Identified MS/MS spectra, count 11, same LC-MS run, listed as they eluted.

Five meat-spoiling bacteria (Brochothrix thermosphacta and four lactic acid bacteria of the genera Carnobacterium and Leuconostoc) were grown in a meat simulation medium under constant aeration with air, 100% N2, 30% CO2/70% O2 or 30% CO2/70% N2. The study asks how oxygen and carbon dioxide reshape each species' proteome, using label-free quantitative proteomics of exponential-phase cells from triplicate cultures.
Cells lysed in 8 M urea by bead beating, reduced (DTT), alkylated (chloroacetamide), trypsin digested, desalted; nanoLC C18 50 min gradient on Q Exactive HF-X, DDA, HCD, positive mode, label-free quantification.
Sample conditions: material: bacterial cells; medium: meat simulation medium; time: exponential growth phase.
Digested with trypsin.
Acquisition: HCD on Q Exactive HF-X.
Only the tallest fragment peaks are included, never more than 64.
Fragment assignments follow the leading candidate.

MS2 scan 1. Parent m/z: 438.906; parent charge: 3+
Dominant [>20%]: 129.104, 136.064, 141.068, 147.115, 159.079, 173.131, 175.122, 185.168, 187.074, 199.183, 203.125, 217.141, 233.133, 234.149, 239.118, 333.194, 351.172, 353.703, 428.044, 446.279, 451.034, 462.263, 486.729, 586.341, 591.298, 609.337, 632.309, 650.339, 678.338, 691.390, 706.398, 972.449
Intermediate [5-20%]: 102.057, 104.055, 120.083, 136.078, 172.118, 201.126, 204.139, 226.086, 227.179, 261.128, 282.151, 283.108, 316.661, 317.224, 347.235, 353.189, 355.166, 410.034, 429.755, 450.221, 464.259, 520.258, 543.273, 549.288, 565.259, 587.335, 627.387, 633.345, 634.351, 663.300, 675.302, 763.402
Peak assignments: 136.078 = Imm-Y, 175.122 = y(1)+, 239.118 = b(2)+, 333.194 = y(3)+, 353.703 = y(6)++, 446.279 = y(4)+, 520.258 = b(5)-H2O+, 591.298 = b(6)-H2O+, 706.398 = y(6)+
Interpretation: THPTTAPYLSAR (0.99)

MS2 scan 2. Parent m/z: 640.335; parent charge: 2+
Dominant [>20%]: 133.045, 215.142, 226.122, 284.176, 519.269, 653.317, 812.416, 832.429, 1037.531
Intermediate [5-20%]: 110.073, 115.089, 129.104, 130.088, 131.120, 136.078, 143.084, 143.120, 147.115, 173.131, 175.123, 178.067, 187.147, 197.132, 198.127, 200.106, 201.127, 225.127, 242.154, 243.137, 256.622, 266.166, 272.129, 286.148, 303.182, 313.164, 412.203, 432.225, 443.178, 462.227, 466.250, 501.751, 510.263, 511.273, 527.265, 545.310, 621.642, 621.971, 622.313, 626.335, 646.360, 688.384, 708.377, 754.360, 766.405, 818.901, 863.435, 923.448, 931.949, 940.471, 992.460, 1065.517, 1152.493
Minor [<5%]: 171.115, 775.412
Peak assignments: 110.073 = Imm-H, 129.104 = y(1)-H2O+, 130.088 = y(1)-NH3+, 147.115 = y(1)+, 198.127 = int PQ-CO, 215.142 = a(2)+, 225.127 = b(2)-H2O+, 226.122 = int PQ, 243.137 = b(2)+, 266.166 = y(2)-H2O+, 284.176 = y(2)+, 412.203 = int PQW, 462.227 = y(7)-NH3++, 510.263 = y(8)-H2O++, 511.273 = int PQWV, 519.269 = y(8)++, 527.265 = y(4)+, 626.335 = y(5)+, 754.360 = int PQWVQD, 812.416 = y(6)+, 923.448 = y(7)-NH3+, 940.471 = y(7)+, 1037.531 = y(8)+
Interpretation: ELPQWVQDHK (0.99)
Further peaks fit a co-eluting peptide: HGM[Oxidation]TPIIC[Carbamidomethyl]C[Carbamidomethyl]GETLEQR, charge 3, m/z 639.97; its peaks: 175.123 = y(1)+, 303.182 = y(2)+, 432.225 = y(3)+, 443.178 = b(4)+, 545.310 = y(4)+, 646.360 = y(5)+, 653.317 = b(6)+, 766.405 = b(7)+, 832.429 = y(7)+, 992.460 = y(8)+, 1152.493 = y(9)+

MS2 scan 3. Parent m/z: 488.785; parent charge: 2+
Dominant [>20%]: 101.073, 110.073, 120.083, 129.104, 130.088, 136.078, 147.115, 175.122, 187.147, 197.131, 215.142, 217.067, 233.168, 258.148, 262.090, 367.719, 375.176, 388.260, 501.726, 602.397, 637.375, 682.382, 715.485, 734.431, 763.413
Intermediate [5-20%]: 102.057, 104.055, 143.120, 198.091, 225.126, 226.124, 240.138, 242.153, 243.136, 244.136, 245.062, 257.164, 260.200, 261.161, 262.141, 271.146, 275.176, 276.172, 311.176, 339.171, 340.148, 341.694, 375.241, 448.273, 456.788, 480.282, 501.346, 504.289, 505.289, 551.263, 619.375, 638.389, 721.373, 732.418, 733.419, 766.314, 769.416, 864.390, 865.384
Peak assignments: 101.073 = Imm-Q, 104.055 = Imm-M, 129.104 = y(1)-H2O+, 130.088 = y(1)-NH3+, 147.115 = y(1)+, 198.091 = b(2)-CH4SO+, 245.062 = b(2)-NH3+, 257.164 = y(2)-H2O+, 258.148 = y(2)-NH3+, 262.090 = b(2)+, 275.176 = y(2)+, 311.176 = b(3)-CH4SO+, 375.176 = b(3)+, 388.260 = y(3)+, 456.788 = precursor-CH4SO++, 501.346 = y(4)+, 602.397 = y(5)+, 715.485 = y(6)+
Interpretation: M[Oxidation]NLTLLQK (0.99)

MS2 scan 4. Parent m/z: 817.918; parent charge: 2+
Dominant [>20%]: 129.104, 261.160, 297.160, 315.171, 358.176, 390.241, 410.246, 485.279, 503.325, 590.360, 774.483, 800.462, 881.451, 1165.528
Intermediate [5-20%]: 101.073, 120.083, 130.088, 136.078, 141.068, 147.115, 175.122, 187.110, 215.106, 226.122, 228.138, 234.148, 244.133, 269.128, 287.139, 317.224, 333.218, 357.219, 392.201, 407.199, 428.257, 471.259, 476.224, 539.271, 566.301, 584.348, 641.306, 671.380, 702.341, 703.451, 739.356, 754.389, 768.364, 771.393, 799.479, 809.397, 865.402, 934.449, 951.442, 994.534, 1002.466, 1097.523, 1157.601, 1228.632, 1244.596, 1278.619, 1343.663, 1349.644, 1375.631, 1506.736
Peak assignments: 136.078 = Imm-Y, 175.122 = y(1)+, 407.199 = b(3)+, 566.301 = y(4)+, 641.306 = b(5)+, 754.389 = b(6)+, 768.364 = y(6)+, 881.451 = y(7)+, 994.534 = y(8)+, 1157.601 = y(9)+, 1228.632 = y(10)+, 1343.663 = y(11)+, 1506.736 = y(12)+
Interpretation: KYDAYILSDEVYR (0.90)
Further peaks fit a co-eluting peptide: GTQALYHYYFMNK, charge 2, m/z 818.40; its peaks: 147.115 = y(1)+, 261.160 = y(2)+, 287.139 = b(3)+, 358.176 = b(4)+, 392.201 = y(3)+, 539.271 = y(4)+, 702.341 = y(5)+, 771.393 = b(7)+, 865.402 = y(6)+, 1002.466 = y(7)+, 1097.523 = b(9)+, 1165.528 = y(8)+, 1244.596 = b(10)+, 1278.619 = y(9)+, 1375.631 = b(11)+

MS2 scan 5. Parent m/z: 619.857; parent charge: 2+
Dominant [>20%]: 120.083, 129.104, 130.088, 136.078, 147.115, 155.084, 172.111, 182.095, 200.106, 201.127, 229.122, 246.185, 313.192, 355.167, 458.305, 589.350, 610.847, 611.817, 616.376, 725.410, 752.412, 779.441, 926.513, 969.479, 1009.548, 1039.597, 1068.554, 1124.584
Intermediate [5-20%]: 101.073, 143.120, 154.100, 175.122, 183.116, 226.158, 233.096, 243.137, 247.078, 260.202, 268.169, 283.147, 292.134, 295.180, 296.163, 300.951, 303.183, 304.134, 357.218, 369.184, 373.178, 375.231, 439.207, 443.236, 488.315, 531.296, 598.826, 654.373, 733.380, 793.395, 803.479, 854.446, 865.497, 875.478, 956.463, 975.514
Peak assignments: 101.073 = a(1)+, 120.083 = Imm-F, 129.104 = y(1)-H2O+, 130.088 = y(1)-NH3+, 136.078 = Imm-Y, 147.115 = y(1)+, 172.111 = a(2)+, 182.095 = b(2)-H2O+, 200.106 = b(2)+, 201.127 = int EV-CO, 229.122 = int EV, 243.137 = int IE, 246.185 = y(2)+, 292.134 = int YQ, 295.180 = b(3)-H2O+, 296.163 = b(3)-NH3+, 313.192 = b(3)+, 357.218 = y(3)-H2O+, 375.231 = y(3)+, 439.207 = int FYQ, 443.236 = b(4)-NH3+, 488.315 = y(4)+, 610.847 = precursor-H2O++, 616.376 = y(5)+, 733.380 = b(6)-H2O+, 779.441 = y(6)+, 926.513 = y(7)+, 975.514 = b(8)-H2O+, 1039.597 = y(8)+
Interpretation: QAIFYQIEVK (0.90)

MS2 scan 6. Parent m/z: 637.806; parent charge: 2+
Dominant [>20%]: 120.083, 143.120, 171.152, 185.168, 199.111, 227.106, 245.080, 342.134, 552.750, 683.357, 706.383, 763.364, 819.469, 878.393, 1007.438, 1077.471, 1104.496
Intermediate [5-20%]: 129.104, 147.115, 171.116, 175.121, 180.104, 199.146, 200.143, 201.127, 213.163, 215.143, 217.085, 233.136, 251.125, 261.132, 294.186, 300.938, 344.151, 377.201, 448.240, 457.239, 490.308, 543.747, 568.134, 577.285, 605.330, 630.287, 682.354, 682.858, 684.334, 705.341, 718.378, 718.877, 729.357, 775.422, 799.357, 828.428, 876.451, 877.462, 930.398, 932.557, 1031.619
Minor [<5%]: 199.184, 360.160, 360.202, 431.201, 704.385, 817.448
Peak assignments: 143.120 = a(2)+, 171.116 = b(2)+, 175.121 = y(1)+, 342.134 = int PED, 377.201 = y(3)+, 448.240 = y(4)+, 543.747 = y(9)-H2O++, 552.750 = y(9)++, 577.285 = y(5)+, 763.364 = y(6)+, 878.393 = y(7)+, 1007.438 = y(8)+, 1104.496 = y(9)+
Interpretation: GIPEDWEAAMR (0.99)
Further peaks fit a co-eluting peptide: VVFMDSSTDFK, charge 2, m/z 638.31; its peaks: 147.115 = y(1)+, 199.146 = b(2)+, 294.186 = y(2)+, 684.334 = y(6)+, 799.357 = y(7)+, 930.398 = y(8)+, 1077.471 = y(9)+

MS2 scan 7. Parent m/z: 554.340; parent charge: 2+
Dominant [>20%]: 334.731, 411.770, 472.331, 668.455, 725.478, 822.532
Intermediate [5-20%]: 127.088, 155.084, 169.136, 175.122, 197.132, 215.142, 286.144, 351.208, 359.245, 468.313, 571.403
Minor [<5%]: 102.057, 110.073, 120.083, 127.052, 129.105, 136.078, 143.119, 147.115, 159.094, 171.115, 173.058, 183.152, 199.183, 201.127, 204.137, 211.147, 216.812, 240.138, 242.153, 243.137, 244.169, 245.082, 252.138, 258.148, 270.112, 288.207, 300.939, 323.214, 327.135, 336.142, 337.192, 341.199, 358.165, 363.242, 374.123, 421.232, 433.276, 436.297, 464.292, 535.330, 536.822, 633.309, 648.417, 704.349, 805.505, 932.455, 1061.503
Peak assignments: 127.088 = int PG-CO, 155.084 = int PG, 169.136 = int PV-CO, 173.058 = b(2)+, 175.122 = y(1)+, 183.152 = int LP-CO, 197.132 = int PV, 211.147 = int LP, 252.138 = int PGP, 258.148 = a(3)+, 286.144 = b(3)+, 288.207 = y(2)+, 334.731 = y(6)++, 351.208 = int PGPV, 359.245 = y(3)+, 363.242 = y(7)++, 411.770 = y(8)++, 464.292 = int PGPVI, 468.313 = y(9)++, 472.331 = y(4)+, 535.330 = int PGPVIA, 571.403 = y(5)+, 668.455 = y(6)+, 725.478 = y(7)+, 805.505 = y(8)-NH3+, 822.532 = y(8)+
Interpretation: GDLPGPVIALR (0.99)
Further peaks fit a co-eluting peptide: IEDELEDLAEYHGK, charge 3, m/z 554.27; its peaks: 147.115 = y(1)+, 204.137 = y(2)+, 243.137 = b(2)+, 341.199 = y(3)+, 358.165 = b(3)+, 633.309 = y(5)+, 704.349 = y(6)+, 932.455 = y(8)+, 1061.503 = y(9)+

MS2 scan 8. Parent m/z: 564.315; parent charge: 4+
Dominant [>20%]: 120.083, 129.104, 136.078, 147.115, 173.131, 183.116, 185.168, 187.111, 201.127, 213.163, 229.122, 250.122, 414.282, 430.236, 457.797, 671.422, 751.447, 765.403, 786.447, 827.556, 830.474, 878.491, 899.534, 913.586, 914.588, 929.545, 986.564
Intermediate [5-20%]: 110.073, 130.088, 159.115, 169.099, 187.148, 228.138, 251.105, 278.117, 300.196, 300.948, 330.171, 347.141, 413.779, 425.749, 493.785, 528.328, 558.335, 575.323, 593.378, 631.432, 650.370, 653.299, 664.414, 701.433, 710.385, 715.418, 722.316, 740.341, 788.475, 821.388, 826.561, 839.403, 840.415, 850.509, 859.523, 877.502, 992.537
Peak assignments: 110.073 = Imm-H, 129.104 = y(1)-H2O+, 130.088 = y(1)-NH3+, 136.078 = Imm-Y, 147.115 = y(1)+, 201.127 = a(2)+, 229.122 = b(2)+, 330.171 = b(3)+, 430.236 = y(4)+, 493.785 = y(9)++, 558.335 = y(5)+, 575.323 = y(10)++, 671.422 = y(6)+, 765.403 = b(7)+, 786.447 = y(7)+, 878.491 = b(8)+, 899.534 = y(8)+, 986.564 = y(9)+
Interpretation: LDTLAHNLINYSIDLKPGEK (0.99)

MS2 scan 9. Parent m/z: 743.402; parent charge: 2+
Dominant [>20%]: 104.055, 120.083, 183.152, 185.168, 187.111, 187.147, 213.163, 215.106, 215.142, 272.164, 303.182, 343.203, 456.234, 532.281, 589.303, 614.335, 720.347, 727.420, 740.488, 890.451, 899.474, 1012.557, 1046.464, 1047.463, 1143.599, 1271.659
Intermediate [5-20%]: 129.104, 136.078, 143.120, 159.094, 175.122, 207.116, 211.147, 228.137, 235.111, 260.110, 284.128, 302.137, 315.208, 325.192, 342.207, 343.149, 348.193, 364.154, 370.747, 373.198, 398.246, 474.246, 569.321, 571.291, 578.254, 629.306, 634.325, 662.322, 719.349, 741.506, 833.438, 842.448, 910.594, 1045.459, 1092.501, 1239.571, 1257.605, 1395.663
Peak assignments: 104.055 = Imm-M, 175.122 = y(1)+, 183.152 = int LP-CO, 187.111 = int VD-CO, 187.147 = a(2)+, 211.147 = int LP, 215.106 = int VD, 215.142 = b(2)+, 260.110 = int GAM, 272.164 = b(3)+, 303.182 = y(2)+, 315.208 = a(4)+, 325.192 = b(4)-H2O+, 343.203 = b(4)+, 373.198 = int IGAM, 456.234 = b(5)-H2O+, 474.246 = b(5)+, 569.321 = b(6)-H2O+, 614.335 = y(5)+, 727.420 = y(6)+, 842.448 = y(7)+, 899.474 = y(8)+, 1012.557 = y(9)+, 1143.599 = y(10)+, 1271.659 = y(12)+
Interpretation: TIGAMLGDLPVDQR (0.99)

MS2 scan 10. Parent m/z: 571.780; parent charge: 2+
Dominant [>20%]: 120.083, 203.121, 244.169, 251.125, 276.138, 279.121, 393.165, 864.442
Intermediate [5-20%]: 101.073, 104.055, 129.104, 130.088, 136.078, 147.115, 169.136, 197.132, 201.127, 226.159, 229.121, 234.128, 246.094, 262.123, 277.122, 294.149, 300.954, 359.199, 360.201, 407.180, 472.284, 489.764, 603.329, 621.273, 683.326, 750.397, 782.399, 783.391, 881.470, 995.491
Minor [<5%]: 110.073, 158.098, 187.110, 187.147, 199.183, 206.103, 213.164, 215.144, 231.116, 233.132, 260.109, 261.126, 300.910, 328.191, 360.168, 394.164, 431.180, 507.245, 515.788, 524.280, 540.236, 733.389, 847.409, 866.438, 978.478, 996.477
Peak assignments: 104.055 = Imm-M, 120.083 = Imm-F, 129.104 = y(1)-H2O+, 130.088 = y(1)-NH3+, 147.115 = y(1)+, 201.127 = int LD-CO, 226.159 = y(2)-H2O+, 229.121 = int LD, 234.128 = int NF-CO, 244.169 = y(2)+, 246.094 = int MN, 251.125 = a(2)+, 262.123 = int NF, 279.121 = b(2)+, 359.199 = y(3)+, 393.165 = b(3)+, 472.284 = y(4)+, 540.236 = b(4)+, 603.329 = y(5)+, 750.397 = y(6)+, 847.409 = y(7)-NH3+, 864.442 = y(7)+, 995.491 = y(8)+
Interpretation: FMNFMLDPK (0.99)

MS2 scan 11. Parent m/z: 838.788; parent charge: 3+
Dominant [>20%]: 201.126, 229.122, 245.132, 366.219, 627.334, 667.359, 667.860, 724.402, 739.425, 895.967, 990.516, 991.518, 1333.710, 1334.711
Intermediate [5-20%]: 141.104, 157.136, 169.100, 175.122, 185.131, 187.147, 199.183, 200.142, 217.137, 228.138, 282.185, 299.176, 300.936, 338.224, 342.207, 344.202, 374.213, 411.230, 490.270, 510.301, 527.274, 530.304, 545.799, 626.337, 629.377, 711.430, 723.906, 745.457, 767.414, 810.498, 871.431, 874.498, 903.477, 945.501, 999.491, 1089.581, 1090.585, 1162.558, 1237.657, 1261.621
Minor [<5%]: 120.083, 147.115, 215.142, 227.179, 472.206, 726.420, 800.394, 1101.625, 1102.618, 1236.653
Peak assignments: 120.083 = Imm-F, 175.122 = y(1)+, 187.147 = a(2)+, 215.142 = b(2)+, 527.274 = y(4)+, 767.414 = y(21)+++, 800.394 = y(6)+, 871.431 = y(7)+, 895.967 = y(16)++, 945.501 = y(17)++, 999.491 = y(9)+, 1162.558 = y(10)+, 1261.621 = y(11)+
Interpretation: LTPALEVPATFLVYGAAC[Carbamidomethyl]IHQSR (0.90)
Further peaks fit a co-eluting peptide: DILPFVSYIHSLDR, charge 2, m/z 837.96; its peaks: 229.122 = b(2)+, 342.207 = b(3)+, 490.270 = y(4)+, 627.334 = y(5)+, 903.477 = y(7)+, 990.516 = y(8)+, 1089.581 = y(9)+, 1236.653 = y(10)+, 1333.710 = y(11)+